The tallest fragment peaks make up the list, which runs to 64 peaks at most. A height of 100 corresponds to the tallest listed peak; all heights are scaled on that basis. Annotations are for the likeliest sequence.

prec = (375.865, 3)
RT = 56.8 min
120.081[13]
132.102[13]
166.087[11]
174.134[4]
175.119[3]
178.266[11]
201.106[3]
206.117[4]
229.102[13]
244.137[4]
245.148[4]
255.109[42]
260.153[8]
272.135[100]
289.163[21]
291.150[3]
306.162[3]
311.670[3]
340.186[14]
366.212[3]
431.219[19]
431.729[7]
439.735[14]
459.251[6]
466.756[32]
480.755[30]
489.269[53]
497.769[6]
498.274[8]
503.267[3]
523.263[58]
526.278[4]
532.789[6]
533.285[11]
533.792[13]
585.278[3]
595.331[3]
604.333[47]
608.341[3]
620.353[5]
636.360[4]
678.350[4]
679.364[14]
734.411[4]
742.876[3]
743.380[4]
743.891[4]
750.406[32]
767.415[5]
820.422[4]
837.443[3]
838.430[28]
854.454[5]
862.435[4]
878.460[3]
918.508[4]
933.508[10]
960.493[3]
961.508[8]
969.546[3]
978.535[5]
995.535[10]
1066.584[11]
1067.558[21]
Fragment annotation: 166.087 (y1 +F), 620.353 (y5), 767.415 (y6 +F), 854.454 (y7 +S), 604.333 (z5), 838.430 (z7 +SF), 497.769 (z8²⁺ +R), 272.135 (b2 +DR), 431.219 (b7²⁺), 960.493 (b8 +V), 480.755 (b8²⁺), 289.163 (c2 +DR), 523.263 (c4 +SF), 679.364 (c5 +R), 340.186 (c5²⁺), 750.406 (c6 +A), 878.460 (c7 +Q), 439.735 (c7²⁺), 489.269 (c8²⁺ +V), 255.109 (b2-NH3), 244.137 (a2), 120.081 (imm(F))
Top hit: DRSFRAQVF - very strong, 99%
Molecular formula: C50H76N16O14 | Cleavages seen: 8 of 8 | Residues the ladder does not order: none

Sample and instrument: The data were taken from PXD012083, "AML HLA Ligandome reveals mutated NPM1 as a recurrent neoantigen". Derived from Homo sapiens. Experimental condition: clinical group: acute myeloid leukemia; extract: HLA-bound peptides (immunoprecipitation). A protease was not used on the sample before the peptides were measured. MS/MS fragmentation: EThcD.